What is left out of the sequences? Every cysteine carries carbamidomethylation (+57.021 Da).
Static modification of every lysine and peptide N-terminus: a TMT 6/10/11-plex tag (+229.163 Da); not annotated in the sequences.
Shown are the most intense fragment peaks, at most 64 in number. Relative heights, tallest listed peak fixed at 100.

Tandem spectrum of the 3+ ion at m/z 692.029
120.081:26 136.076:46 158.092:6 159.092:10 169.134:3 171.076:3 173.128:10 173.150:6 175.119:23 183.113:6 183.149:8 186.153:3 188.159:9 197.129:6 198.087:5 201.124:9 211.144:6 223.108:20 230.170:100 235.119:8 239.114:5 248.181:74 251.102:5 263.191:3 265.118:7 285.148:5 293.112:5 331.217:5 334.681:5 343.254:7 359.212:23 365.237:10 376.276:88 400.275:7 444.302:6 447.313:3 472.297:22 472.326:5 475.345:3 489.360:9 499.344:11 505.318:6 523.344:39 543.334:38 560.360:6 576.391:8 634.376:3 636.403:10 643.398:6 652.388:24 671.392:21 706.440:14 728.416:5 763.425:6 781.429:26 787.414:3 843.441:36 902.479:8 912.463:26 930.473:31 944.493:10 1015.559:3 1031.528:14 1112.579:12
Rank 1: EIAQGDSISYEEFK [99%]
Mods: only the fixed ones; Chemical formula: C87[13C]8H146N18[15N]2O31; Calculated mass: 2073.0672 Da; Explained intensity: 70%; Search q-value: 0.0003; Source protein: Lysophosphatidylcholine acyltransferase 2 (LPCAT2, Q7L5N7); Protein positions: 474-487; Taxon: Homo sapiens; Residues the ladder does not order: none
Marked peaks:
  376.276 y1
  523.344 y2
  652.388 y3
  781.429 y4
  944.493 y5
  1031.528 y6
  359.212 b1
  472.297 b2
  543.334 b3
  671.392 b4
  728.416 b5
  843.441 b6
  930.473 b7
  634.376 y3-H2O
  763.425 y4-H2O
  912.463 b7-H2O
  1112.579 b9-H2O
  331.217 a1
  444.302 a2
  643.398 a4
  902.479 a7
  173.128 int. SI-CO
  183.113 int. SI-H2O
  201.124 int. SI
  223.108 int. SY-CO
  251.102 int. SY
  265.118 int. YE-CO
  293.112 int. YE
  120.081 Imm-F
  136.076 Imm-Y
  230.170 intact tag

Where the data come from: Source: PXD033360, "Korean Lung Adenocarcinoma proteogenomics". Derived from Homo sapiens. Conditions of this sample: material: lung tissue; clinical group: never-smoker lung adenocarcinoma without EGFR or ALK alteration; extract: tryptic peptides, high-pH reversed-phase fraction, global proteome; fraction: 21. Peptides were produced with trypsin as the protease. Instrument used: Q Exactive. Fragmentation used: HCD.